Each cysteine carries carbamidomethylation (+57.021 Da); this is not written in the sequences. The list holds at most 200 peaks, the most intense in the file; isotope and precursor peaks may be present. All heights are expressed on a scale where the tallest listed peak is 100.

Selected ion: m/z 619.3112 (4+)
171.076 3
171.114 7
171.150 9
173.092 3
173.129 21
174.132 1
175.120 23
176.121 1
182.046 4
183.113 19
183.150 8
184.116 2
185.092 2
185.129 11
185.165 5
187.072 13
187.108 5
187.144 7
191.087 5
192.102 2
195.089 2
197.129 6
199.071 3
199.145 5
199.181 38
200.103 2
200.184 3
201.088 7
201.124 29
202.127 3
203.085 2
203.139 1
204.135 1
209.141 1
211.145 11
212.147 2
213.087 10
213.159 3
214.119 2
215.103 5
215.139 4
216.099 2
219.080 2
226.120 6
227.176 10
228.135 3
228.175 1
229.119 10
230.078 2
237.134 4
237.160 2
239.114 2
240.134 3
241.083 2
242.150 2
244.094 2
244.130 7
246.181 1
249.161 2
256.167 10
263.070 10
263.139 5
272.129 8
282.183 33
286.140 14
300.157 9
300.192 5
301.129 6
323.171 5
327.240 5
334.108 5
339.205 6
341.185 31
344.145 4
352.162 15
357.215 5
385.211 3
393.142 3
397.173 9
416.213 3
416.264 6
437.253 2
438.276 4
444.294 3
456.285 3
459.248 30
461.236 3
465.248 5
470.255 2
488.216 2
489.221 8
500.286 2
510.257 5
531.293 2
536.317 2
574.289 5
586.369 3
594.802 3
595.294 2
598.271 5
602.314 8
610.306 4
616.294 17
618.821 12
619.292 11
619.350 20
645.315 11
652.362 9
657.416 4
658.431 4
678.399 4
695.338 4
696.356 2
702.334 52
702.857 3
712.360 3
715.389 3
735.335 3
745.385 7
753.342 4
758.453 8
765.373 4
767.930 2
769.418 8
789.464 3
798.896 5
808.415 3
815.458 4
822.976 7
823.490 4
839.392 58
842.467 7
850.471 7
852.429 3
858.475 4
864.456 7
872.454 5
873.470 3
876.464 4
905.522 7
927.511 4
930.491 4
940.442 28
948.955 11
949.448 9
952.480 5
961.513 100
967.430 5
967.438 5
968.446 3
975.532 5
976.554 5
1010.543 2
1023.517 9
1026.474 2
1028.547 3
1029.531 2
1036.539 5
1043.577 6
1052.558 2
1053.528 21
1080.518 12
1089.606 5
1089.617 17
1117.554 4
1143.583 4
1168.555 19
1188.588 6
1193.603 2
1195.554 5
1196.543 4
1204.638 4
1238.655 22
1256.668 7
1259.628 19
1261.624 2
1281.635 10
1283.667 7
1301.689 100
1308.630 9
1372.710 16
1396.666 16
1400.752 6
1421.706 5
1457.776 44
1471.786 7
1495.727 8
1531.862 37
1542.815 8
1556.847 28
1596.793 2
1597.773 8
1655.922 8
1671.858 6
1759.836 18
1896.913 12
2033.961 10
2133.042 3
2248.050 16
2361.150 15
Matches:
1. LLDVHHYTVDIDLTHGADHFR (high, 99%)
Modified residues: none
Formula: C111H164N32O33
Monoisotopic mass: 2473.2139 Da
Precursor error: +0.7 ppm
Bonds covered: 18 of 20
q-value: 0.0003
Protein match: Aminopeptidase N (pepN7, A0ABY3Z8H7)
Residues: 15-35
Precursor neutral mass: 2473.216 Da
Explained peaks: 175.120 y1 | 176.121 y1 iso1 | 199.181 a2 | 200.184 a2 iso1 | 227.176 b2 | 244.094 int. GAD | 344.145 int. DID | 352.162 int. DVH | 459.248 y3 | 465.248 int. LDVH | 489.221 int. DVHH | 645.315 y5 | 702.334 y6 | 715.389 b6 | 798.896 y14^2 | 839.392 y7 | 940.442 y8 | 948.955 y16^2 | 1053.528 y9 | 1168.555 y10 | 1193.603 b10 | 1281.635 y11 | 1396.666 y12 | 1421.706 b12 | 1495.727 y13 | 1596.793 y14 | 1759.836 y15 | 1896.913 y16 | 2033.961 y17 | 2133.042 y18 | 2248.050 y19 | 2361.150 y20

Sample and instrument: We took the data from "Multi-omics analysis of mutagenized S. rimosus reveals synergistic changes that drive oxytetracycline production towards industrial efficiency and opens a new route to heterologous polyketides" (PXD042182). Taxon: Streptomyces rimosus subsp. rimosus. Experimental condition: material: cells. The peptides come from proteins digested with trypsin. MS/MS acquired on Q Exactive HF. Fragment m/z values are singly charged equivalents where a charge could be assigned, and as recorded otherwise.